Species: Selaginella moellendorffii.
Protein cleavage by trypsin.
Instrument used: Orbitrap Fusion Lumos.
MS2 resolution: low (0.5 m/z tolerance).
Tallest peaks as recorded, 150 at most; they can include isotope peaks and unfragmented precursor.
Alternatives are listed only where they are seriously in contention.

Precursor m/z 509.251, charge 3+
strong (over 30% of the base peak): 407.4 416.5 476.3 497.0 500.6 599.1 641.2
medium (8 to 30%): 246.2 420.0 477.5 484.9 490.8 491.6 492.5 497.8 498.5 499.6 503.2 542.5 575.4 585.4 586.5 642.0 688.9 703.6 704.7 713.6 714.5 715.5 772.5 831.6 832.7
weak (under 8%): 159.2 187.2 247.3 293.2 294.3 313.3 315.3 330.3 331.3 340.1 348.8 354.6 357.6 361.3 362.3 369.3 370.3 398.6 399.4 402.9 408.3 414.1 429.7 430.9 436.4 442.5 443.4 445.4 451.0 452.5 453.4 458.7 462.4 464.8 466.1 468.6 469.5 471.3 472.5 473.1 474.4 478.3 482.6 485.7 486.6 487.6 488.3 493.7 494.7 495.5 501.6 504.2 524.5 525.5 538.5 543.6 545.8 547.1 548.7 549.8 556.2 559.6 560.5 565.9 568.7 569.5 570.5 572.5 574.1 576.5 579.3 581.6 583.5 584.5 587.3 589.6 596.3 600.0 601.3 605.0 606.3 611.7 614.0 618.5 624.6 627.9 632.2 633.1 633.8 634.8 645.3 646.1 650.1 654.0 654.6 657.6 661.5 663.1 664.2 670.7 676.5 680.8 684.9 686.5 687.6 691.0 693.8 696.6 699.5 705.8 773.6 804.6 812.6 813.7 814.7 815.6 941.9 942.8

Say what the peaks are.
mz,ion
246.2,y2 +AR
361.3,y3 +D
498.5,y4 +H
585.4,y5 +S
714.5,y6 +E
407.4,y7^2 +V
584.5,b5
713.6,b6 +E
812.6,b7 +V
641.2,b11^2
586.5,y5 13C
715.5,y6 13C

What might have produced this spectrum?
ARQDLEVESHDAR
ID confidence: 99%
Could also be: none close

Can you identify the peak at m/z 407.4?
The peak at m/z 407.4 belongs to y7^2, i.e. the last 7 residues (VESHDAR), charge 2+.

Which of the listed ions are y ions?
y2, y3, y4, y5, y6 and y7.

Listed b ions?
b5, b6, b7 and b11.